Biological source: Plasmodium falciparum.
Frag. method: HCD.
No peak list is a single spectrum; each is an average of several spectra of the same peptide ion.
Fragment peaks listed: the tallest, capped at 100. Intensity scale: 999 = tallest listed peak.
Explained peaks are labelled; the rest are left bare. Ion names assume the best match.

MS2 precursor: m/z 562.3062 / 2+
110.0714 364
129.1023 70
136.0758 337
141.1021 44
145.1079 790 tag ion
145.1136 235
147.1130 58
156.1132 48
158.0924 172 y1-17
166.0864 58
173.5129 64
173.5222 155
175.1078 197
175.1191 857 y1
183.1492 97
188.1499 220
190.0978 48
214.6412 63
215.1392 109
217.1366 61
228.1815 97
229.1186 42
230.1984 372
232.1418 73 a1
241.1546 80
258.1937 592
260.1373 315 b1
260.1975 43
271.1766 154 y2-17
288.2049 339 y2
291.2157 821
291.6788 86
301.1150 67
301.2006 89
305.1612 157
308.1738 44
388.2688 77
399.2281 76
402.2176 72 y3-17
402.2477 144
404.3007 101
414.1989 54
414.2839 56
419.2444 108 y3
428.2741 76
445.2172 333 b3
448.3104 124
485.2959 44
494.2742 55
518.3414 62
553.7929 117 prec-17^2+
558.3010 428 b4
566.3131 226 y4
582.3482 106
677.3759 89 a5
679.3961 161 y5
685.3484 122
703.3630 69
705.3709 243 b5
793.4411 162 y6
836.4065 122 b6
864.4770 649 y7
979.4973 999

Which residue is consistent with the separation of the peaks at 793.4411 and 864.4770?
The interval measures 71.0359 and matches alanine (A), residue mass 71.0371.

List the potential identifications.
(itraq4)-DANLFMLR [99%]